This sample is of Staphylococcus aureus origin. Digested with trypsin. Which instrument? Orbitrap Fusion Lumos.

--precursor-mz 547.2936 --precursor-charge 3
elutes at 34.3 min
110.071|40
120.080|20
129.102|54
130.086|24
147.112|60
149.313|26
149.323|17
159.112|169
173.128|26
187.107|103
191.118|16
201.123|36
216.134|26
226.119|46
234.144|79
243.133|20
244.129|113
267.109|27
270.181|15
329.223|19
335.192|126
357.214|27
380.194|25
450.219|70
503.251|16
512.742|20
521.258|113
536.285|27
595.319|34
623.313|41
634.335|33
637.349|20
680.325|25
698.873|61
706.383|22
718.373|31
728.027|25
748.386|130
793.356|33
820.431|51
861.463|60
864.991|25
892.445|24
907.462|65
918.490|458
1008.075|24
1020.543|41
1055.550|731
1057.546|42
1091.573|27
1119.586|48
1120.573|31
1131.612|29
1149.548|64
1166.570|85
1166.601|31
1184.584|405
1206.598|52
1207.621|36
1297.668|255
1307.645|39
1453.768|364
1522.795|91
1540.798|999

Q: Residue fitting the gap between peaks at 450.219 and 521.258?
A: Gap: 71.039 | Match: alanine (A) | Residue mass: 71.037

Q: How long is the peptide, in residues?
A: It contains 16 residues.

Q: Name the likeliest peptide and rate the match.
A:
1. VSGVIEHGLNIADTSK, 0.99

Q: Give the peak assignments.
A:
y1 147.112
y2 234.144
y3 335.192
y4 450.219
y5 521.258
y6 634.335
y7 748.386
y8 861.463
y9 918.490
y10 1055.550
y11 1184.584
y12 1297.668
y13 2+ 698.873
y14 1453.768
y15 1540.798
b2 187.107
b3 244.129
y1-H2O 129.102
y1-NH3 130.086
y5-H2O 503.251
y11-H2O 1166.570
y14-H2O 2+ 718.373
y15-H2O 1522.795
b3-H2O 226.119
a2 159.112
a3 216.134
prec 2+ 820.431
internal-IE 243.133
internal-EH 267.109
internal-GVI 270.181
internal-SGVI 357.214
internal-IEH 380.194
immonium H 110.071

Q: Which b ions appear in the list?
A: b2 and b3.